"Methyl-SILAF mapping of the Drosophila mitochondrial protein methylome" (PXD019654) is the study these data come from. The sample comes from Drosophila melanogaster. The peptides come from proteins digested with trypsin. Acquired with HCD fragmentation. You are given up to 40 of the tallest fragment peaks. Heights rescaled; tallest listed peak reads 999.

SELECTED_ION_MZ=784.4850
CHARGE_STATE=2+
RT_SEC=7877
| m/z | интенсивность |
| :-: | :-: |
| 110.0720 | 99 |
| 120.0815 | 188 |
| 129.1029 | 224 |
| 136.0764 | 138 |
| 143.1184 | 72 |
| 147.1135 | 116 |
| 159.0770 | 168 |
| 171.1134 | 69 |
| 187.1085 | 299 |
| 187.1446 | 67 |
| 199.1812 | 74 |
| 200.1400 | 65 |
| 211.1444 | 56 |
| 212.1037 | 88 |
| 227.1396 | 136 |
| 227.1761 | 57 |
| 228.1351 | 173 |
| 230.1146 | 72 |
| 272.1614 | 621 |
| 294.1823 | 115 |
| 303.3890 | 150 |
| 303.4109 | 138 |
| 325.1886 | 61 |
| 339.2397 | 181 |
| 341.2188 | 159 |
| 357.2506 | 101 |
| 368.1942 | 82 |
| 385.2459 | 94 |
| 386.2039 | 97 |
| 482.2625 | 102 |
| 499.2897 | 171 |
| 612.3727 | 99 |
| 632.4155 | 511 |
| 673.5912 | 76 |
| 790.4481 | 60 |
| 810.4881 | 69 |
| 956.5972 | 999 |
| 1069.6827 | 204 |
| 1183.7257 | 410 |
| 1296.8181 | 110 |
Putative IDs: {"SALINLPNIPLKFK": "almost certain, 99%"}
Formula: C75H126N18O18
Precursor mass error: +3.6 ppm
Explained intensity: 76%
Bond coverage: 8 of 13
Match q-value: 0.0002
Precursor neutral mass: 1566.955 Da
Order not shown by the fragments: S1-A2, P7-I9, P10-K12
Peak identities: imm F = 120.0815 | y1-H2O = 129.1029 | y1 = 147.1135 | b2 = 159.0770 | internal LI-CO = 199.1812 | internal IN-CO = 200.1400 | internal LP = 211.1444 | internal PN = 212.1037 | internal LI = 227.1761 | internal IN = 228.1351 | b3 = 272.1614 | y2 = 294.1823 | internal NLP = 325.1886 | internal PLK = 339.2397 | internal LIN = 341.2188 | a4 = 357.2506 | b4 = 385.2459 | b5-NH3 = 482.2625 | b5 = 499.2897 | b6 = 612.3727 | y5 = 632.4155 | y8 = 956.5972 | y9 = 1069.6827 | y10 = 1183.7257 | y11 = 1296.8181